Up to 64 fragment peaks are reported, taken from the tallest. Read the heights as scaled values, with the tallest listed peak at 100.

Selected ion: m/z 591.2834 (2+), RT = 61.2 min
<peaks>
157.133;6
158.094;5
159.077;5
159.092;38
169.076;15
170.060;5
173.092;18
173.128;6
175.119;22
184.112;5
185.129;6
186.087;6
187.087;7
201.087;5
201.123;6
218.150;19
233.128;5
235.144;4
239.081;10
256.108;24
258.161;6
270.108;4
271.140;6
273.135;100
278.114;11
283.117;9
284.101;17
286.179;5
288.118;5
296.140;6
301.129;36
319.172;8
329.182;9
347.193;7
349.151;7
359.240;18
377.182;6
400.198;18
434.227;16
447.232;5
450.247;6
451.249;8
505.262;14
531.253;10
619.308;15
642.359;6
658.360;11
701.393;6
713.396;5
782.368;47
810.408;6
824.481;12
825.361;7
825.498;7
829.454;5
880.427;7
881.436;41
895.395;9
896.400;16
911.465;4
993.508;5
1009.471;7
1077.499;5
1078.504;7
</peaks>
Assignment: NWVYNASEAK
Est. probability: 0.99
Formula: C53H76N14O17 | Matched intensity: 60% | Bond coverage: 7 of 9 | From protein: Glutamate synthase family protein (SPO3272, Q5LND9) | Measured neutral mass: 1180.552 Da | Stretches of unproven order: N1-W2, A9-K10
Fragment ions:
<peaks>
157.133;6 unassigned
158.094;5 internal-NA-28
159.077;5 internal-AS
159.092;38 imm(W)
169.076;15 unassigned
170.060;5 unassigned
173.092;18 internal-EA-28
173.128;6 unassigned
175.119;22 unassigned
184.112;5 unassigned
185.129;6 unassigned
186.087;6 internal-NA
187.087;7 unassigned
201.087;5 internal-EA
201.123;6 y2-17
218.150;19 y2
233.128;5 unassigned
235.144;4 unassigned
239.081;10 unassigned
256.108;24 unassigned
258.161;6 unassigned
270.108;4 internal-ASE-18
271.140;6 unassigned
273.135;100 a2
278.114;11 internal-YN
283.117;9 b2-18
284.101;17 b2-17
286.179;5 unassigned
288.118;5 internal-ASE
296.140;6 unassigned
301.129;36 b2
319.172;8 unassigned
329.182;9 y3-18
347.193;7 y3
349.151;7 internal-YNA
359.240;18 unassigned
377.182;6 internal-VYN
400.198;18 b3
434.227;16 y4
447.232;5 unassigned
450.247;6 unassigned
451.249;8 unassigned
505.262;14 y5
531.253;10 unassigned
619.308;15 y6
642.359;6 unassigned
658.360;11 unassigned
701.393;6 unassigned
713.396;5 unassigned
782.368;47 y7
810.408;6 unassigned
824.481;12 unassigned
825.361;7 unassigned
825.498;7 unassigned
829.454;5 unassigned
880.427;7 unassigned
881.436;41 y8
895.395;9 unassigned
896.400;16 unassigned
911.465;4 unassigned
993.508;5 unassigned
1009.471;7 unassigned
1077.499;5 unassigned
1078.504;7 unassigned
</peaks>

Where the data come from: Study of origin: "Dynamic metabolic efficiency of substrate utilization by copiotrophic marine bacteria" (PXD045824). Species listed for the study: Alteromonas macleodii and Ruegeria pomeroyi DSS-3. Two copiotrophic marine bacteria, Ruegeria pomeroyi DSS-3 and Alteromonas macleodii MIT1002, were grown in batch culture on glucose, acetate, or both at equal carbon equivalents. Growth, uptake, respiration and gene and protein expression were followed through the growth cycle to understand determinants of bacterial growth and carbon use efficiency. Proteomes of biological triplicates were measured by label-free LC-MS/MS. Sample conditions: strain: DSS-3; material: cells; medium: glucose + acetate. Digestion enzyme: trypsin. Mass spectrometer: Orbitrap Fusion.